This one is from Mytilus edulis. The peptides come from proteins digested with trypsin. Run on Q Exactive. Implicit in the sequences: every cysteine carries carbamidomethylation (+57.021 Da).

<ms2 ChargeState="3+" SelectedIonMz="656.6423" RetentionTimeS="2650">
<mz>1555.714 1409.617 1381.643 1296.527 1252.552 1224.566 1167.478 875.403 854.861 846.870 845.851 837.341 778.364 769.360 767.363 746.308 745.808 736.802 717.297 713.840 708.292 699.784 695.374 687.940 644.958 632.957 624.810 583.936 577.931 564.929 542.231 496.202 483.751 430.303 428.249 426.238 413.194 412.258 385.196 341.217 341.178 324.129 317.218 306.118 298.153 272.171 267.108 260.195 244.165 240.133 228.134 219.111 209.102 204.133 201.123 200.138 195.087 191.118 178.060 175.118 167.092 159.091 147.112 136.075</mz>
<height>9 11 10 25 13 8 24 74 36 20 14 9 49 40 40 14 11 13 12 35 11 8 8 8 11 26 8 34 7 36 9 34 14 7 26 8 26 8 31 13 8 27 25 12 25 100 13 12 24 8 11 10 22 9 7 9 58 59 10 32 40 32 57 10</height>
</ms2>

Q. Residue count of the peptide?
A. 17 residues long.

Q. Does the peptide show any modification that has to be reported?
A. No reportable modification.

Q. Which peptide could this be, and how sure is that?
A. AFGHETTEEDRYNTGIK
How sure: 99%

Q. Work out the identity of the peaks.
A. 147.112: y1, 260.195: y2, 317.218: y3, 695.374: y6, 426.238: y7++, 483.751: y8++, 1224.566: y10, 713.840: y12++, 1555.714: y13, 778.364: y13++, 564.929: y14+++, 875.403: y15++, 583.936: y15+++, 632.957: y16+++, 219.111: b2, 413.194: b4, 542.231: b5, 854.861: b15++, 201.123: y4-NH3++, 769.360: y13-H2O++, 845.851: b15-H2O++, 191.118: a2, 385.196: a4, 306.118: int. GHE-H2O, 324.129: int. GHE, 136.075: imm. Y